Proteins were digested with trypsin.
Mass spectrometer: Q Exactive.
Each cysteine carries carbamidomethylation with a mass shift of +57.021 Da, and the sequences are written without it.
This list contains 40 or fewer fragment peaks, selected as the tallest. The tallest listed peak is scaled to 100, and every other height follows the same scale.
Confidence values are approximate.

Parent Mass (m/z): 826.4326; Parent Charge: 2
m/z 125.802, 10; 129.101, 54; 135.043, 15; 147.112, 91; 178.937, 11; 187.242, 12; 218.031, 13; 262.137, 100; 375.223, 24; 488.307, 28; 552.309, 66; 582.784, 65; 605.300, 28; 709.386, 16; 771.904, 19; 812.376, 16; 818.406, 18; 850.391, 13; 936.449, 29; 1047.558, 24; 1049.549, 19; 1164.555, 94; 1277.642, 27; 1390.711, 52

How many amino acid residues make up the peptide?
14 residues in total.

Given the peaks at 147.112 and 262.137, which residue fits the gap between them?
The observed gap, 115.025, agrees with the residue mass of aspartate (D), 115.027.

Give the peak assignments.
y1-18 129.101, y1 147.112, y2 262.137, y3 375.223, y4 488.307, b10^2 582.784, b5 605.300, y12^2 709.386, b8 936.449, y9 1047.558, b9 1049.549, b10 1164.555, b11 1277.642, b12 1390.711

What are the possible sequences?
AYVRDPYALDLIDK
Estimated confidence: secure, 99%

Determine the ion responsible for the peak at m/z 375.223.
mz=375.223; ion=y3; description=the last 3 residues (IDK), charge 1+

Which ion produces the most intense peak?
m/z 262.137 = y2; the last 2 residues (DK), charge 1+.